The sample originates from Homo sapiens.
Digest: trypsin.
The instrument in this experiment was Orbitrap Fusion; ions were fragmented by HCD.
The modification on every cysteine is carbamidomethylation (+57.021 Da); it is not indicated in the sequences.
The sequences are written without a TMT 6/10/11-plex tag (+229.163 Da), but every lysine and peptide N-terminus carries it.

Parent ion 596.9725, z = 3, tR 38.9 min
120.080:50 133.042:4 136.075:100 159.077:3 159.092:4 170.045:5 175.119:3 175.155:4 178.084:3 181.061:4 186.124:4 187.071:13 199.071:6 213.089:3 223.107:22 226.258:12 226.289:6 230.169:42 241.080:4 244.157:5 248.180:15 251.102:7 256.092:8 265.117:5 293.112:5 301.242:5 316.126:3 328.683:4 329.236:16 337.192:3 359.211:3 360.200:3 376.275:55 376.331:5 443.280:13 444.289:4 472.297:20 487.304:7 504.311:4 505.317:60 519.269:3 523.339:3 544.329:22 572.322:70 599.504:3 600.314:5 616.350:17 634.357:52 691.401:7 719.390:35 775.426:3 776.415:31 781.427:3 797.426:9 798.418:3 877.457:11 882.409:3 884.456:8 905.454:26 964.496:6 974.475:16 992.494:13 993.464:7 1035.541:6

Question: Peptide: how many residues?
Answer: 11 residues long.

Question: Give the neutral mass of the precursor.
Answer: Result 1787.896 Da; calc: (m/z − 1.00728) × 3.

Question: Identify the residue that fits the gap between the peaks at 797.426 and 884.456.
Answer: Peak-to-peak difference 87.030; matches serine (S), residue mass 87.032.

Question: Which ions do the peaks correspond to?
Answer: y1 (376.28), y2 (505.32), y3 (634.36), y4 (797.43), y5 (884.46), b1 (329.24), b2 (443.28), b3 (572.32), b4 (719.39), b5 (776.42), b6 (905.45), b7 (992.49), y2-H2O (487.30), y2-H2O++ (244.16), y3-H2O (616.35), b7-H2O (974.48), a1 (301.24), a3 (544.33), a6 (877.46), a7 (964.50), internal GE-CO (159.08), internal GE (187.07), internal SY-CO (223.11), internal SY (251.10), internal YE-CO (265.12), internal YE (293.11), Imm-F (120.08), Imm-Y (136.08), intact tag (230.17)

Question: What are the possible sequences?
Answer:
1. VNEFGESYEEK [99%]

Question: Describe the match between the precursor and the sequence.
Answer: With a calculated m/z of 596.9734, the error comes to -1.5 ppm.